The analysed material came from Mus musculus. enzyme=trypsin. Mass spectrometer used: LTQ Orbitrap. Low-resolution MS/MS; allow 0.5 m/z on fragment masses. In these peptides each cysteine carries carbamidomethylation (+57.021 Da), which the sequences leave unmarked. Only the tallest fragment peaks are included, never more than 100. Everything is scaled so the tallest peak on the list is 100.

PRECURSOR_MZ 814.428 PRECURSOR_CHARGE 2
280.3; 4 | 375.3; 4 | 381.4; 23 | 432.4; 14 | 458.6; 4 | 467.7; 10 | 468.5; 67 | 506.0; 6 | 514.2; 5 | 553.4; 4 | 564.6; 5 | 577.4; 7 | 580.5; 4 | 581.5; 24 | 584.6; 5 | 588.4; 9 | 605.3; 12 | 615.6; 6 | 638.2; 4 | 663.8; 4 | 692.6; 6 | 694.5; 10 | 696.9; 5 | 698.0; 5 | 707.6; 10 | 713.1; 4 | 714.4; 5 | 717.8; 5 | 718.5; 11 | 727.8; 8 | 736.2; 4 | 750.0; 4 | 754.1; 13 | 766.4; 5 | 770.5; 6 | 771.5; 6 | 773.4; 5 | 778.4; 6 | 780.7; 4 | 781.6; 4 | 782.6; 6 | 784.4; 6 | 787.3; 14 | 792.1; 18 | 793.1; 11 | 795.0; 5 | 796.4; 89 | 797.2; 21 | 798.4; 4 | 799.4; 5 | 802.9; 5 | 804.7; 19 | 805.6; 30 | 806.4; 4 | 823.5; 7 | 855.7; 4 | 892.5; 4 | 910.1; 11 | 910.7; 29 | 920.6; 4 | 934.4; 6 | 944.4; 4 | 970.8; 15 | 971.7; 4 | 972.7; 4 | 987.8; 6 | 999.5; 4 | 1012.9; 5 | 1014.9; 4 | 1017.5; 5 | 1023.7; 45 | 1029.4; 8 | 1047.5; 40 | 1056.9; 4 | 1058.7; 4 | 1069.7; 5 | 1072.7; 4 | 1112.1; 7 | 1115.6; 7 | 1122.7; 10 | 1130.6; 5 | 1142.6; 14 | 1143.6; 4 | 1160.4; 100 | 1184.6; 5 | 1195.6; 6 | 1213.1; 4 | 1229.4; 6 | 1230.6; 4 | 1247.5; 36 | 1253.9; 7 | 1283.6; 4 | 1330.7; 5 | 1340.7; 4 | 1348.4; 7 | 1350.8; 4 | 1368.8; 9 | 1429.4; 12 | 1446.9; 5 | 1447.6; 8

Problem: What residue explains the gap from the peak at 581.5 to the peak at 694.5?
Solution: The separation is 113.0, consistent with leucine or isoleucine (L/I) at residue mass 113.1.

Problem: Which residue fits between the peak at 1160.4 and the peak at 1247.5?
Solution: Gap: 87.1 | Match: serine (S) | Residue mass: 87.0

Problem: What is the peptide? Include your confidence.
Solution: CVDMVISELISTVR[+6.0201] 0.99

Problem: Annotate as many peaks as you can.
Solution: 280.3 = y2, 375.3 = b3, 381.4 = y3, 468.5 = y4, 577.4 = a5, 581.5 = y5, 605.3 = b5, 694.5 = y6, 718.5 = b6, 787.3 = b7-18, 823.5 = y7, 892.5 = y8-18, 910.7 = y8, 934.4 = b8, 1023.7 = y9, 1029.4 = b9-18, 1047.5 = b9, 1122.7 = y10, 1142.6 = b10-18, 1143.6 = b10-18 isotope, 1160.4 = b10, 1247.5 = b11, 1253.9 = y11, 1330.7 = b12-18, 1350.8 = y12-18, 1368.8 = y12

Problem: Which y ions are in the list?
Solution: y2, y3, y4, y5, y6, y7, y8, y9, y10, y11 and y12.

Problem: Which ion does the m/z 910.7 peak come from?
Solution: The ion observed at m/z 910.7 is y8. It represents the last 8 residues (SELISTVR), charge 1+.